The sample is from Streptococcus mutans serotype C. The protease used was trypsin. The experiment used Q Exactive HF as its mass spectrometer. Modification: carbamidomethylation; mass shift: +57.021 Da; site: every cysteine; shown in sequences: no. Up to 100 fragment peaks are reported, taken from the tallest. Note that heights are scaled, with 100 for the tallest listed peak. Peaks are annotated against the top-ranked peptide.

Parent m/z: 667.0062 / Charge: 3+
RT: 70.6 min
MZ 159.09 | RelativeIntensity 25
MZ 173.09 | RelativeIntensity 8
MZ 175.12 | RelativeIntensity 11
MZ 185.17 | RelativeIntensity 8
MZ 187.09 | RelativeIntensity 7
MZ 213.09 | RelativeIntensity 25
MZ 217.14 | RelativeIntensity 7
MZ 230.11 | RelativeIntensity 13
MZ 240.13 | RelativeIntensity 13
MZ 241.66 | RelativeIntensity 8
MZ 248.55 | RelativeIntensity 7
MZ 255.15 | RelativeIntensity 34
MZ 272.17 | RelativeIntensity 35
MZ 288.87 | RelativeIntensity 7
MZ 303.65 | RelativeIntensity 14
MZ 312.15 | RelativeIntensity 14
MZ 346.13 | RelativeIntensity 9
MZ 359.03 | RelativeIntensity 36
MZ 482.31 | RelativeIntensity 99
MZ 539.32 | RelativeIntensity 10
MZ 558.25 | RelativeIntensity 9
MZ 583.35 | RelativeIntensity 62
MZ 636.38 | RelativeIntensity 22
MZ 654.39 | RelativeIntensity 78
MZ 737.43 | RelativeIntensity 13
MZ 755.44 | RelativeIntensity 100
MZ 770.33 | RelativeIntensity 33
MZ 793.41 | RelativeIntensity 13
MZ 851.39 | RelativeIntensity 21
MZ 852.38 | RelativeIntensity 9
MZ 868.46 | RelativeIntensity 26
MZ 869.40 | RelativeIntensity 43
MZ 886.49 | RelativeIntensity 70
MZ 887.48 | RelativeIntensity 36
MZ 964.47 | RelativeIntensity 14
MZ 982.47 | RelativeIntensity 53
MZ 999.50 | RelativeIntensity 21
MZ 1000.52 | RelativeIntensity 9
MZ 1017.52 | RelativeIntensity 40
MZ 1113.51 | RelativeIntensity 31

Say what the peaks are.
173.09 (int TA), 175.12 (y1+), 213.09 (int PD), 240.13 (b2-H2O+), 241.66 (y4++), 255.15 (y2-NH3+), 272.17 (y2+), 312.15 (int PDV), 482.31 (y4+), 558.25 (b5+), 583.35 (y5+), 636.38 (y6-H2O+), 654.39 (y6+), 737.43 (y7-H2O+), 755.44 (y7+), 770.33 (b7+), 851.39 (b8-H2O+), 852.38 (b8-NH3+), 869.40 (b8+), 886.49 (y8+), 964.47 (b9-H2O+), 982.47 (b9+), 999.50 (y9-H2O+), 1017.52 (y9+), 1113.51 (b10+)

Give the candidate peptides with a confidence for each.
1) EKGENPDVLMMTATPIPR (0.99)

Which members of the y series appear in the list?
y1, y2, y4, y5, y6, y7, y8 and y9.

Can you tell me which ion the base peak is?
m/z 755.44 is identified as y7+, representing the last 7 residues (TATPIPR), charge 1+.